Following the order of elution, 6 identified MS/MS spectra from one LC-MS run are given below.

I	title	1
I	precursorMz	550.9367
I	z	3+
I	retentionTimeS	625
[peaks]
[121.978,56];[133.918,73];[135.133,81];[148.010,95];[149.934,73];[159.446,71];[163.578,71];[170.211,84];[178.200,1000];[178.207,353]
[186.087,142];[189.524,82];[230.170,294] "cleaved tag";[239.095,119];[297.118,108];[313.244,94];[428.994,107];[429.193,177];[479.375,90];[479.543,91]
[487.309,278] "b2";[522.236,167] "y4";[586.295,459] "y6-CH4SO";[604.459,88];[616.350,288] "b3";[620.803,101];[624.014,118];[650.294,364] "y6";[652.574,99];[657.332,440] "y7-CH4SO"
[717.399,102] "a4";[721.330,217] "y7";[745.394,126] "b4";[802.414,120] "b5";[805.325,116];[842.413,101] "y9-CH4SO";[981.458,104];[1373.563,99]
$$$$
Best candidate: K(+229.16)EEEGQAGAAEM(+15.99)R
Estimated probability: 0.98
Molecular formula: C63[13C]4H112N19[15N]O26S

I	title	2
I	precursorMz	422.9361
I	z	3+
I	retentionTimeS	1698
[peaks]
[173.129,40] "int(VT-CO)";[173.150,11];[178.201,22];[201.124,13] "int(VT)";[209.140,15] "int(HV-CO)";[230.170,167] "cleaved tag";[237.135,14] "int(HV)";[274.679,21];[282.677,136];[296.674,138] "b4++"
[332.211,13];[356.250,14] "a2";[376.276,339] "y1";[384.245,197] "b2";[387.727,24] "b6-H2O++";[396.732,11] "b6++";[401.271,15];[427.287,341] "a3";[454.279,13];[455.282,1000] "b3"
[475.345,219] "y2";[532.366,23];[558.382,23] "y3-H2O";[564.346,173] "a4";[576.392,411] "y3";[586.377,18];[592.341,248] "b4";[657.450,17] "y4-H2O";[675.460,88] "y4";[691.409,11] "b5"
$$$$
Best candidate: (+229.16)-PGAHVTVK(+229.16)
Estimated probability: 0.99
Molecular formula: C52[13C]8H101N13[15N]2O14

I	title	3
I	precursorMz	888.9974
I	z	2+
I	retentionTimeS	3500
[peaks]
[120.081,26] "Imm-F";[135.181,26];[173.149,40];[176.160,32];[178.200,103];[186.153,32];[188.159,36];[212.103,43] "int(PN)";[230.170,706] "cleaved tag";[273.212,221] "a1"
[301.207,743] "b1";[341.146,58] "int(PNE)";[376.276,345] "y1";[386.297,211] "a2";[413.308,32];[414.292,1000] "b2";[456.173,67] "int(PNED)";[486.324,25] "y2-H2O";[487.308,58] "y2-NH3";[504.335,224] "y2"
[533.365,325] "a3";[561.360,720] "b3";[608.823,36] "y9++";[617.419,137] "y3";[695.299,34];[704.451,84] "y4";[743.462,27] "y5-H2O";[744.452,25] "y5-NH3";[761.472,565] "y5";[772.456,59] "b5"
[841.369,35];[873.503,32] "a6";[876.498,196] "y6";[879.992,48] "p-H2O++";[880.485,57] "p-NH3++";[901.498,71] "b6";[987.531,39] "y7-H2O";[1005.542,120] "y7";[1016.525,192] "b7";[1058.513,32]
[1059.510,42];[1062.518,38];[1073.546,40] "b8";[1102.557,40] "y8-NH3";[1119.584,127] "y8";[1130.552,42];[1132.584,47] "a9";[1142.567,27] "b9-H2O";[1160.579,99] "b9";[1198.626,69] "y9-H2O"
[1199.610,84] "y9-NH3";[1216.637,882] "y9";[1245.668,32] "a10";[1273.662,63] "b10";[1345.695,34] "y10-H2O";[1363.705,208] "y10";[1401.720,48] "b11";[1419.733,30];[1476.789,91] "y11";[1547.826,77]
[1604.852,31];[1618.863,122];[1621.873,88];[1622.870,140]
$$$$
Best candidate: (+229.16)-ALFPNEDGSLQK(+229.16)
Estimated probability: 0.99
Molecular formula: C74[13C]8H131N17[15N]2O24

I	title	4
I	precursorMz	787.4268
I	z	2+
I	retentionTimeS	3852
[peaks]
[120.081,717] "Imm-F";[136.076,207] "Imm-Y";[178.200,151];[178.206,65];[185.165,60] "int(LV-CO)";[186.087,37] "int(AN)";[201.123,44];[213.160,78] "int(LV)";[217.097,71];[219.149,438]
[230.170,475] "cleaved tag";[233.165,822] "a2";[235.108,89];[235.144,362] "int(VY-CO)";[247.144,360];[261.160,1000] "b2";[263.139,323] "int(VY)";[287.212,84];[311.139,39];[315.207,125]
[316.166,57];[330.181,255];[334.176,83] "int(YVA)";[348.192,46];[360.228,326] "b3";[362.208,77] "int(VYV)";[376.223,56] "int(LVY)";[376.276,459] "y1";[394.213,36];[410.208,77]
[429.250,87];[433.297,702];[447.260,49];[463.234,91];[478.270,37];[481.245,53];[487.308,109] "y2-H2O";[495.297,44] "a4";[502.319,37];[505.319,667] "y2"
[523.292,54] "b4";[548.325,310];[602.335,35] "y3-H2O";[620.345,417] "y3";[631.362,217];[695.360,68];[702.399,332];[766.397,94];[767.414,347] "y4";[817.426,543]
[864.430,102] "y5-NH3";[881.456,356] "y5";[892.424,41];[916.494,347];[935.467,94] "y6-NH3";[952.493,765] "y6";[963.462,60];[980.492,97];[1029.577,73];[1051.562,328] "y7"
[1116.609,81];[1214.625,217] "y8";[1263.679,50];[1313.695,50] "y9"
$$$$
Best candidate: FLVYVANFDEK(+229.16)
Estimated probability: 0.99
Molecular formula: C73[13C]4H113N14[15N]O20

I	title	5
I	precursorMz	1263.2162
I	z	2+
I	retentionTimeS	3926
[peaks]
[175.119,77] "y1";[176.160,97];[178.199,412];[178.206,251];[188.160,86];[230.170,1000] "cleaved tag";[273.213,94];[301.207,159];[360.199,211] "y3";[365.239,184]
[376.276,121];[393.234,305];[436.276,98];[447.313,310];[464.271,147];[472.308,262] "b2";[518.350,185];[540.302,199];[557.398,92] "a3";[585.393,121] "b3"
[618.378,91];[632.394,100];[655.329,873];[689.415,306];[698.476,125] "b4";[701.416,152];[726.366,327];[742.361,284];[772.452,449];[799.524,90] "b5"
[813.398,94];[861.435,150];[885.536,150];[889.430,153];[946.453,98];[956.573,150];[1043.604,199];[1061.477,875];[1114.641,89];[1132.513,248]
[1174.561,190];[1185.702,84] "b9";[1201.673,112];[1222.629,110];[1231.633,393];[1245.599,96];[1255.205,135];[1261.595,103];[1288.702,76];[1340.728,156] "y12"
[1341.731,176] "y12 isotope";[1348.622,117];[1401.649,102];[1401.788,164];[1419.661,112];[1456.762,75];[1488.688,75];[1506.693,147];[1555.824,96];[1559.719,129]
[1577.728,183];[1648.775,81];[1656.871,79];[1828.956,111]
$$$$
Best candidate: NK(+229.16)ILTATVDNANVLLQIDNAR
Estimated probability: 0.85
Molecular formula: C106[13C]4H190N31[15N]O35

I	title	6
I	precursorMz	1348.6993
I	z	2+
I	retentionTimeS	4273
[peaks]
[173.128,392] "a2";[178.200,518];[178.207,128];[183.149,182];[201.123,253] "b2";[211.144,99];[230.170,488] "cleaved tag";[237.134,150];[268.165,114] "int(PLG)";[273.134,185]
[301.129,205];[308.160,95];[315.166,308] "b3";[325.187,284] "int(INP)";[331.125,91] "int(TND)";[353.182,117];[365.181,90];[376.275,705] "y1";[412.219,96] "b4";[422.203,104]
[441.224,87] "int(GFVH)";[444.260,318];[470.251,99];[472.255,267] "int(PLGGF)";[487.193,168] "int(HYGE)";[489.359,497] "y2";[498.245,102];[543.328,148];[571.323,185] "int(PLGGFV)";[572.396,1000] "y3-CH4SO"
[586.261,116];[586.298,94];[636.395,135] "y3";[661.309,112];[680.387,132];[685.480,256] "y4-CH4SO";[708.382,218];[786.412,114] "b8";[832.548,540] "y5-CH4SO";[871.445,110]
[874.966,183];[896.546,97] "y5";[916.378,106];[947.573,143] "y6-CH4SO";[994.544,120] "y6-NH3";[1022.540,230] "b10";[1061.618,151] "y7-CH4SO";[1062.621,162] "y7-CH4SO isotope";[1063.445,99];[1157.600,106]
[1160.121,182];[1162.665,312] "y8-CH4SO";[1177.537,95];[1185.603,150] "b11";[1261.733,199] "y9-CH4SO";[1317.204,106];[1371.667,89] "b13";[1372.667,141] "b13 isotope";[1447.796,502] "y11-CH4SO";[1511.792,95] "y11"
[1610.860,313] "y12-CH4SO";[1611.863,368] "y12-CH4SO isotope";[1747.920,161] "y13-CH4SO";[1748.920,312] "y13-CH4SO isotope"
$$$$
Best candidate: SINPLGGFVHYGEVTNDFIM(+15.99)LK(+229.16)
Estimated probability: 0.99
Molecular formula: C121[13C]4H191N28[15N]O35S

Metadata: Sample source (organism): Mus musculus. Proteolytic enzyme: trypsin. Acquired on Orbitrap Fusion Lumos with HCD.